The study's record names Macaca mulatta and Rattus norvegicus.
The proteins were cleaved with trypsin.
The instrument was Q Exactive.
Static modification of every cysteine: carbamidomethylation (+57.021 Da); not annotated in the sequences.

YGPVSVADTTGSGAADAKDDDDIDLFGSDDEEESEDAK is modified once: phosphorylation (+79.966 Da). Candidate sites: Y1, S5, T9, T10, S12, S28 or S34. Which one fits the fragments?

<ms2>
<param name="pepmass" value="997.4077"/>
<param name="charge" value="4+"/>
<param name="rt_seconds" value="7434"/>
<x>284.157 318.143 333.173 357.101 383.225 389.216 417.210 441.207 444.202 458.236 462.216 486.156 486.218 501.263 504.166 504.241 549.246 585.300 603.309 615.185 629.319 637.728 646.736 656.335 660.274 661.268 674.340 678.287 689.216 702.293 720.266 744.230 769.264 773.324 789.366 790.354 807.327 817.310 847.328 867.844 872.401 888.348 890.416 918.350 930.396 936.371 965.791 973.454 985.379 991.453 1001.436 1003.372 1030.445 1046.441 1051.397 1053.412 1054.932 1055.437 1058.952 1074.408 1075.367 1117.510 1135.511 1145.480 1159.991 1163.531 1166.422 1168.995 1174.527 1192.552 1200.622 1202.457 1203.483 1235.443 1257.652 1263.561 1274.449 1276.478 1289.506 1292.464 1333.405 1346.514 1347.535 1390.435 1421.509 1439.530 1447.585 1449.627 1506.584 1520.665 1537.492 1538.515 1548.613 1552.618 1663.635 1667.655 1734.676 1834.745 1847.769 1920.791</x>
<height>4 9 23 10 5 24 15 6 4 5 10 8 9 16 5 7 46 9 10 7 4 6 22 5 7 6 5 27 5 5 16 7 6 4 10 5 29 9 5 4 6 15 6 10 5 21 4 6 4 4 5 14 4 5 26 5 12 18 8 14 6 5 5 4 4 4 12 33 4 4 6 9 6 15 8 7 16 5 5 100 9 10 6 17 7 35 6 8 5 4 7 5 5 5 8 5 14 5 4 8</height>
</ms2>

With the modification at S28, the peptide reads YGPVSVADTTGSGAADAKDDDDIDLFGS[Phospho]DDEEESEDAK. Ion(s) y5 at 549.246, y6 at 678.287 and y7 at 807.327: match for S28, no match for S34. A modification at S28 accounts for b22(2+) at 1054.932, b24(2+) at 1168.995 and y12 at 1390.435, whereas one at S12 does not. There is a fit between b22(2+) at 1054.932, b24(2+) at 1168.995 and y12 at 1390.435 and S28, and none between b22(2+) at 1054.932, b24(2+) at 1168.995 and y12 at 1390.435 and T10.

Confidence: 99%
Annotated peaks: 333.173 [y3], 462.216 [y4], 549.246 [y5], 678.287 [y6], 807.327 [y7], 936.371 [y8], 1051.397 [y9], 1166.422 [y10], 1333.405 [y11], 1390.435 [y12], 1537.492 [y13], 769.264 [y13(2+)], 318.143 [b3], 417.210 [b4], 504.241 [b5], 603.309 [b6], 674.340 [b7], 789.366 [b8], 890.416 [b9], 991.453 [b10], 1135.511 [b12], 1192.552 [b13], 1263.561 [b14], 1449.627 [b16], 1520.665 [b17], 1054.932 [b22(2+)], 1168.995 [b24(2+)], 444.202 [y4-18], 660.274 [y6-18], 661.268 [y6-17], 918.350 [y8-18], 1235.443 [y11-98], 1292.464 [y12-98], 646.736 [y12-98(2+)], 1439.530 [y13-98], 720.266 [y13-98(2+)], 1552.618 [y14-98], 1667.655 [y15-98], 1834.745 [y36-98(2+)], 585.300 [b6-18], 656.335 [b7-18], 872.401 [b9-18], 973.454 [b10-18], 1117.510 [b12-18], 1174.527 [b13-18], 1046.441 [b22-17(2+)], 1159.991 [b24-18(2+)], 389.216 [a4], 284.157 [int. PVS], 383.225 [int. PVSV], 1055.437 [b22(2+)+i]